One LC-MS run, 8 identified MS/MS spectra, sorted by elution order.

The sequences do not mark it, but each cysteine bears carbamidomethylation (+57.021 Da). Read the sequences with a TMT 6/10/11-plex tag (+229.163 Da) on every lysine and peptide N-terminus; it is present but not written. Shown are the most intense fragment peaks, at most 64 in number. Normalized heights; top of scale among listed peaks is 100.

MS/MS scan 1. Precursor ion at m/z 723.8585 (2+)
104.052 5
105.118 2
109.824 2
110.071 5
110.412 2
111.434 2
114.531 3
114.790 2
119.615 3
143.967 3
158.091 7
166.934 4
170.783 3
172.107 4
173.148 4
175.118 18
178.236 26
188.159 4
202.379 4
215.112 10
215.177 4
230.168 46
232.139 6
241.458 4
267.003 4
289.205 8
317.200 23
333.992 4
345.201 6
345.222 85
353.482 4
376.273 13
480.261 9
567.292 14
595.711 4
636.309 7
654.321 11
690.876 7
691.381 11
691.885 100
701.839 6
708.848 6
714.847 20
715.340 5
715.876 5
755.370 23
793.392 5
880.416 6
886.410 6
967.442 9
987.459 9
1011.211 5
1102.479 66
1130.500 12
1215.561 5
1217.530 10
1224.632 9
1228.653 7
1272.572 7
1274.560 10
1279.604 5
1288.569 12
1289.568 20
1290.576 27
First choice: SYSSTMTDLGR
Probability correct: 99%
Could also be: none in contention
Error: +0.1 ppm | Protein: Sorbin and SH3 domain containing 2 (SORBS2, A0ABI7X4B2) | Order not shown by the fragments: none
Assigned peaks:
104.052 5 immonium M
105.118 2 n/a
109.824 2 n/a
110.071 5 n/a
110.412 2 n/a
111.434 2 n/a
114.531 3 n/a
114.790 2 n/a
119.615 3 n/a
143.967 3 n/a
158.091 7 y1-NH3
166.934 4 n/a
170.783 3 n/a
172.107 4 n/a
173.148 4 n/a
175.118 18 y1
178.236 26 n/a
188.159 4 n/a
202.379 4 n/a
215.112 10 y2-NH3
215.177 4 n/a
230.168 46 whole tag
232.139 6 y2
241.458 4 n/a
267.003 4 n/a
289.205 8 a1
317.200 23 b1
333.992 4 n/a
345.201 6 n/a
345.222 85 y3
353.482 4 n/a
376.273 13 n/a
480.261 9 b2
567.292 14 b3
595.711 4 n/a
636.309 7 b4-H2O
654.321 11 b4
690.876 7 n/a
691.381 11 n/a
691.885 100 n/a
701.839 6 n/a
708.848 6 n/a
714.847 20 precursor-H2O 2+
715.340 5 precursor-NH3 2+
715.876 5 n/a
755.370 23 b5
793.392 5 n/a
880.416 6 y8
886.410 6 b6
967.442 9 y9
987.459 9 b7
1011.211 5 n/a
1102.479 66 b8
1130.500 12 y10
1215.561 5 b9
1217.530 10 n/a
1224.632 9 n/a
1228.653 7 n/a
1272.572 7 b10
1274.560 10 n/a
1279.604 5 n/a
1288.569 12 n/a
1289.568 20 n/a
1290.576 27 n/a

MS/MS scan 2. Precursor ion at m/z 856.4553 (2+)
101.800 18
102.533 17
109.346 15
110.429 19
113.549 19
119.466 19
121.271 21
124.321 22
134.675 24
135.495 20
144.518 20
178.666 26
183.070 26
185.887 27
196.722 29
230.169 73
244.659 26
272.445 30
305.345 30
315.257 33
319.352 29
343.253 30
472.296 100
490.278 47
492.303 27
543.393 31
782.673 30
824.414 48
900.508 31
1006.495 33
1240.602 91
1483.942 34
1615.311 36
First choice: LEPHSLSNDALMR
Probability correct: 90%
Could also be: none in contention
Error: +2.0 ppm | Protein: Direct IAP-binding protein with low pI (DIABLO, A0ABI8AHJ3) | Order not shown by the fragments: P3-H4, S5-D9, A10-R13
Assigned peaks:
101.800 18 n/a
102.533 17 n/a
109.346 15 n/a
110.429 19 n/a
113.549 19 n/a
119.466 19 n/a
121.271 21 n/a
124.321 22 n/a
134.675 24 n/a
135.495 20 n/a
144.518 20 n/a
178.666 26 n/a
183.070 26 n/a
185.887 27 n/a
196.722 29 n/a
230.169 73 whole tag
244.659 26 n/a
272.445 30 n/a
305.345 30 n/a
315.257 33 a1
319.352 29 n/a
343.253 30 b1
472.296 100 b2
490.278 47 y4
492.303 27 n/a
543.393 31 n/a
782.673 30 n/a
824.414 48 n/a
900.508 31 n/a
1006.495 33 y9
1240.602 91 y11
1483.942 34 n/a
1615.311 36 n/a

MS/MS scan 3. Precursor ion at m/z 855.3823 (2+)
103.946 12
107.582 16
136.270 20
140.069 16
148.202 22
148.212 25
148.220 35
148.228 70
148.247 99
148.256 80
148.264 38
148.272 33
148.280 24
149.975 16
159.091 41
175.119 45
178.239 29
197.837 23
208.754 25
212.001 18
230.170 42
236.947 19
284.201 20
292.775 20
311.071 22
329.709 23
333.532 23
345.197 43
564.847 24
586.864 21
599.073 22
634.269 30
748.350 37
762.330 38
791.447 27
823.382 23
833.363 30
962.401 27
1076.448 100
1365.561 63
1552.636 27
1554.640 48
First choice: DCEQAENWMAAR
Probability correct: 99%
Could also be: none in contention
Error: +0.0 ppm | Protein: Spectrin alpha, non-erythrocytic 1 (SPTAN1, A0ABI8AFI9) | Order not shown by the fragments: C2-E3, W8-A11
Assigned peaks:
103.946 12 n/a
107.582 16 n/a
136.270 20 n/a
140.069 16 n/a
148.202 22 n/a
148.212 25 n/a
148.220 35 n/a
148.228 70 n/a
148.247 99 n/a
148.256 80 n/a
148.264 38 n/a
148.272 33 n/a
148.280 24 n/a
149.975 16 n/a
159.091 41 immonium W
175.119 45 y1
178.239 29 n/a
197.837 23 n/a
208.754 25 n/a
212.001 18 n/a
230.170 42 whole tag
236.947 19 n/a
284.201 20 n/a
292.775 20 n/a
311.071 22 n/a
329.709 23 n/a
333.532 23 n/a
345.197 43 b1
564.847 24 n/a
586.864 21 n/a
599.073 22 n/a
634.269 30 b3
748.350 37 y6
762.330 38 b4
791.447 27 n/a
823.382 23 n/a
833.363 30 b5
962.401 27 b6
1076.448 100 b7
1365.561 63 y11
1552.636 27 n/a
1554.640 48 n/a

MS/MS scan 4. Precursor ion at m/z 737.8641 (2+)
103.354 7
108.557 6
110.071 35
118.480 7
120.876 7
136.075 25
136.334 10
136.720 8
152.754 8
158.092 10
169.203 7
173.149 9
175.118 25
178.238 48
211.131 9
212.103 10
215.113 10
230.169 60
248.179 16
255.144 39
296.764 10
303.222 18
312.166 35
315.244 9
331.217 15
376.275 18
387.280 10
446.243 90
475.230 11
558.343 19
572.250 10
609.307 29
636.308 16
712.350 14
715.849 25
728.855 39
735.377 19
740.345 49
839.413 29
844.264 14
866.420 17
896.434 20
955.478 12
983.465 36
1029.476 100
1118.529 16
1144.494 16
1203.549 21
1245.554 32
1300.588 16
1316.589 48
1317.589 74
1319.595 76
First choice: TDYMVGSYGPR
Probability correct: 99%
Could also be: none in contention
Error: +0.8 ppm | Protein: Rho GDP-dissociation inhibitor 1 (ARHGDIA, A0ABI7YR66) | Order not shown by the fragments: Y8-G9
Assigned peaks:
103.354 7 n/a
108.557 6 n/a
110.071 35 n/a
118.480 7 n/a
120.876 7 n/a
136.075 25 immonium Y
136.334 10 n/a
136.720 8 n/a
152.754 8 n/a
158.092 10 y1-NH3
169.203 7 n/a
173.149 9 n/a
175.118 25 y1
178.238 48 n/a
211.131 9 n/a
212.103 10 n/a
215.113 10 n/a
230.169 60 whole tag
248.179 16 n/a
255.144 39 y2-NH3
296.764 10 n/a
303.222 18 a1
312.166 35 y3-NH3
315.244 9 n/a
331.217 15 b1
376.275 18 n/a
387.280 10 n/a
446.243 90 b2
475.230 11 y4-NH3
558.343 19 n/a
572.250 10 n/a
609.307 29 b3
636.308 16 y6
712.350 14 a4
715.849 25 n/a
728.855 39 precursor-H2O 2+
735.377 19 y7
740.345 49 b4
839.413 29 b5
844.264 14 n/a
866.420 17 y8
896.434 20 b6
955.478 12 n/a
983.465 36 b7
1029.476 100 y9
1118.529 16 n/a
1144.494 16 y10
1203.549 21 b9
1245.554 32 n/a
1300.588 16 n/a
1316.589 48 n/a
1317.589 74 n/a
1319.595 76 n/a

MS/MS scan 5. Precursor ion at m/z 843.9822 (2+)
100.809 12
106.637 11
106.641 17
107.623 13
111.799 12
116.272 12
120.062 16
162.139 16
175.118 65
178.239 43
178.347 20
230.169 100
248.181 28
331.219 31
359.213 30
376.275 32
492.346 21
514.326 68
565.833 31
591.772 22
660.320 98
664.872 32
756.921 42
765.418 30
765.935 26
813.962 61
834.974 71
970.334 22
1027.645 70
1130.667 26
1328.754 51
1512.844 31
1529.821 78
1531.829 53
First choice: EWDLKPVADR
Probability correct: 90%
Could also be: none in contention
Error: -0.5 ppm | Protein: Multifunctional fusion protein (ALDH4A1, A0ABI7YPM2) | Order not shown by the fragments: W2-D3, L4-K5, P6-D9
Assigned peaks:
100.809 12 n/a
106.637 11 n/a
106.641 17 n/a
107.623 13 n/a
111.799 12 n/a
116.272 12 n/a
120.062 16 n/a
162.139 16 n/a
175.118 65 y1
178.239 43 n/a
178.347 20 n/a
230.169 100 whole tag
248.181 28 n/a
331.219 31 a1
359.213 30 b1
376.275 32 n/a
492.346 21 n/a
514.326 68 y7 2+
565.833 31 b5 2+
591.772 22 n/a
660.320 98 b3
664.872 32 y9 2+
756.921 42 b9 2+
765.418 30 n/a
765.935 26 n/a
813.962 61 n/a
834.974 71 precursor-H2O 2+
970.334 22 n/a
1027.645 70 y7
1130.667 26 b5
1328.754 51 y9
1512.844 31 b9
1529.821 78 n/a
1531.829 53 n/a

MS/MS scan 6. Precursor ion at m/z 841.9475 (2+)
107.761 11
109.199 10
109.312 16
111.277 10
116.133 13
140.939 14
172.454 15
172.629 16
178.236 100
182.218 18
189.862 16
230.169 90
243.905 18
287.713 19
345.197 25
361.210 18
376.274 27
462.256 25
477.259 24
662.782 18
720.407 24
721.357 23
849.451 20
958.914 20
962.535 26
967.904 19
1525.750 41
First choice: MTVCLETENK
Probability correct: 99%
Could also be: none in contention
Error: +1.2 ppm | Order not shown by the fragments: V3-C4, T7-N9
Assigned peaks:
107.761 11 n/a
109.199 10 n/a
109.312 16 n/a
111.277 10 n/a
116.133 13 n/a
140.939 14 n/a
172.454 15 n/a
172.629 16 n/a
178.236 100 n/a
182.218 18 n/a
189.862 16 n/a
230.169 90 whole tag
243.905 18 n/a
287.713 19 n/a
345.197 25 n/a
361.210 18 b1
376.274 27 y1
462.256 25 b2
477.259 24 n/a
662.782 18 n/a
720.407 24 y4
721.357 23 b4
849.451 20 y5
958.914 20 n/a
962.535 26 y6
967.904 19 n/a
1525.750 41 n/a

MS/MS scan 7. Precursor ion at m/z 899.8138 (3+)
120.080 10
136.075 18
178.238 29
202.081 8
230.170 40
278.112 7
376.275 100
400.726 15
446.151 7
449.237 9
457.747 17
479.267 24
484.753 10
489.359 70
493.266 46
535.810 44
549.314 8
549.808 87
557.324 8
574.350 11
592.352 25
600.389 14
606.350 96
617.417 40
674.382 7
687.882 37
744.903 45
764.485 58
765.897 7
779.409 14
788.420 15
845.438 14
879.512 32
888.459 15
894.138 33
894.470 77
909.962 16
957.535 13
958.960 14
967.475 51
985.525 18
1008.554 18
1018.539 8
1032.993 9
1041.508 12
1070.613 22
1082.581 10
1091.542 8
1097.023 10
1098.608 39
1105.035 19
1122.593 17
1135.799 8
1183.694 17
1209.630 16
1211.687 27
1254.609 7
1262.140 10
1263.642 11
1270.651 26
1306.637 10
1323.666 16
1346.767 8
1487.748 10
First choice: TSRPENAIIYNSNEDFQIK
Probability correct: 99%
Could also be: none in contention
Error: +0.8 ppm | Protein: Transketolase (TKT, A0ABI7YVR3) | Order not shown by the fragments: T1-R3, P4-E5
Assigned peaks:
120.080 10 immonium F
136.075 18 immonium Y
178.238 29 n/a
202.081 8 internal-NS
230.170 40 whole tag
278.112 7 internal-YN
376.275 100 y1
400.726 15 b5 2+
446.151 7 internal-SNED
449.237 9 b6-NH3 2+
457.747 17 b6 2+
479.267 24 n/a
484.753 10 b7-NH3 2+
489.359 70 y2
493.266 46 b7 2+
535.810 44 n/a
549.314 8 n/a
549.808 87 b8 2+
557.324 8 b3-NH3
574.350 11 b3
592.352 25 n/a
600.389 14 y3-NH3
606.350 96 b9 2+
617.417 40 y3
674.382 7 n/a
687.882 37 b10 2+
744.903 45 b11 2+
764.485 58 y4
765.897 7 n/a
779.409 14 b12-H2O 2+
788.420 15 b12 2+
845.438 14 b13 2+
879.512 32 y5
888.459 15 n/a
894.138 33 precursor-NH3 3+
894.470 77 precursor-NH3 3+ iso1
909.962 16 b14 2+
957.535 13 a7
958.960 14 b15-NH3 2+
967.475 51 b15 2+
985.525 18 b7
1008.554 18 y6
1018.539 8 n/a
1032.993 9 n/a
1041.508 12 n/a
1070.613 22 a8
1082.581 10 n/a
1091.542 8 n/a
1097.023 10 n/a
1098.608 39 b8
1105.035 19 b17 2+
1122.593 17 y7
1135.799 8 n/a
1183.694 17 a9
1209.630 16 y8
1211.687 27 b9
1254.609 7 n/a
1262.140 10 n/a
1263.642 11 n/a
1270.651 26 n/a
1306.637 10 y9-NH3
1323.666 16 y9
1346.767 8 n/a
1487.748 10 n/a

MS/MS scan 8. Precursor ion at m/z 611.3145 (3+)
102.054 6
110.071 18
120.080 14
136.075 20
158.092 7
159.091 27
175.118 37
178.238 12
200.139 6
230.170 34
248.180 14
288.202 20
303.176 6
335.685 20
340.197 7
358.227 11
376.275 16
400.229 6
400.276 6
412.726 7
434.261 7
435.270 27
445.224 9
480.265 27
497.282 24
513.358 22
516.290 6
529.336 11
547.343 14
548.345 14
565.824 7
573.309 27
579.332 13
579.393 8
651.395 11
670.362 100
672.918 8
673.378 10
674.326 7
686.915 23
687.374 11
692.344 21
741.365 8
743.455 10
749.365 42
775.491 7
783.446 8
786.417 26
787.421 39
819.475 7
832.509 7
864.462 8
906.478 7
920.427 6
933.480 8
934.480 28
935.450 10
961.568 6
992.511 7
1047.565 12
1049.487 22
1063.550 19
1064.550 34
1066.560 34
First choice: SYPDGWNLPGGGVQR
Probability correct: 99%
Could also be: none in contention
Error: +0.0 ppm | Protein: Folate hydrolase 1 (FOLH1, A0ABI7Y0K5) | Order not shown by the fragments: S1-Y2, P3-D4, G11-V13
Assigned peaks:
102.054 6 n/a
110.071 18 n/a
120.080 14 n/a
136.075 20 immonium Y
158.092 7 y1-NH3
159.091 27 immonium W
175.118 37 y1
178.238 12 n/a
200.139 6 n/a
230.170 34 whole tag
248.180 14 n/a
288.202 20 n/a
303.176 6 y2
335.685 20 y7 2+
340.197 7 n/a
358.227 11 n/a
376.275 16 n/a
400.229 6 n/a
400.276 6 n/a
412.726 7 n/a
434.261 7 n/a
435.270 27 n/a
445.224 9 n/a
480.265 27 b2
497.282 24 n/a
513.358 22 n/a
516.290 6 y5
529.336 11 n/a
547.343 14 n/a
548.345 14 n/a
565.824 7 n/a
573.309 27 y6
579.332 13 n/a
579.393 8 n/a
651.395 11 n/a
670.362 100 y7
672.918 8 n/a
673.378 10 n/a
674.326 7 n/a
686.915 23 n/a
687.374 11 n/a
692.344 21 b4
741.365 8 n/a
743.455 10 n/a
749.365 42 b5
775.491 7 n/a
783.446 8 y8
786.417 26 n/a
787.421 39 n/a
819.475 7 n/a
832.509 7 n/a
864.462 8 n/a
906.478 7 n/a
920.427 6 n/a
933.480 8 n/a
934.480 28 n/a
935.450 10 b6
961.568 6 n/a
992.511 7 n/a
1047.565 12 n/a
1049.487 22 b7
1063.550 19 n/a
1064.550 34 n/a
1066.560 34 n/a
Probable co-eluting peptide: VALVYGQMNEPPGAR [z=3] - 400.229 y4, 400.276 b2, 497.282 y5, 513.358 b3, 775.491 b5, 832.509 b6

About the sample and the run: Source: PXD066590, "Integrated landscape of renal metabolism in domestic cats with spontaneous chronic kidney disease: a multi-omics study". Source species: Felis catus. The study profiles metabolic reprogramming in the kidneys of domestic cats with spontaneous chronic kidney disease, comparing healthy controls, early-stage (IRIS 1/2) and late-stage (IRIS 3/4) CKD. Renal cortex and medulla proteomes were measured with TMT 6-plex multiplexing, with pooled reference channels in every set, alongside serum metabolomics and tissue RNA-seq. Experimental condition: material: kidney cortex. Digest: trypsin. The experiment used Orbitrap Fusion Lumos as its mass spectrometer.